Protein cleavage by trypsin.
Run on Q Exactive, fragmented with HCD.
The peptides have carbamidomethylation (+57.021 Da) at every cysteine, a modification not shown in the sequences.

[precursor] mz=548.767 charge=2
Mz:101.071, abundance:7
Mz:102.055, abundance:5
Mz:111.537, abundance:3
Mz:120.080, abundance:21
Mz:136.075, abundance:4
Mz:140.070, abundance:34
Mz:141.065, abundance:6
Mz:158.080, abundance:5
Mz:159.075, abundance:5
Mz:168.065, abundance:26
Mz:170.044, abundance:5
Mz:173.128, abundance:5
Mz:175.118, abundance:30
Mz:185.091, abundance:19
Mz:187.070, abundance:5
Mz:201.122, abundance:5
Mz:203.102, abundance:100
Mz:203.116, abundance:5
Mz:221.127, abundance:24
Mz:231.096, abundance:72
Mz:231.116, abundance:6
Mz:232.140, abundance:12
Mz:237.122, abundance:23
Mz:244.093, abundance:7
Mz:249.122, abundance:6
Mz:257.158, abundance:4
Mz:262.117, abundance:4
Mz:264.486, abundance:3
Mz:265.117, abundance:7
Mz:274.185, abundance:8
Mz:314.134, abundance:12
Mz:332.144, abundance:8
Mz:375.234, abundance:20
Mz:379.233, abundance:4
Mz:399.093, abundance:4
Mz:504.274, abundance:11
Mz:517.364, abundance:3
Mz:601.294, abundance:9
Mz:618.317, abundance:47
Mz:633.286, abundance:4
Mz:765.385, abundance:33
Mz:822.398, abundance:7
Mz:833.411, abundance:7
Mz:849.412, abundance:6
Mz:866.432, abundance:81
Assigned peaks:
203.10,a2
866.43,y7
231.10,b2
618.32,y5
765.39,y6
175.12,y1
221.13,TF-CO internal
120.08,Imm-F
375.23,y3
314.13,b3-H2O
504.27,y4
601.29,y5-NH3
274.19,y2
332.14,b3
244.09,NE internal
249.12,TF internal
849.41,y7-NH3
201.12,TV internal
173.13,TV-CO internal
102.06,Imm-E
262.12,FN internal
257.16,y2-NH3
Plausible peptides:
- TETFNETVR [0.99]
Formula: C46H73N13O18; Theoretical neutral mass: 1095.5197 Da; Explained intensity: 72%; Observed mass: 1095.519 Da; Stretches of unproven order: T1-E2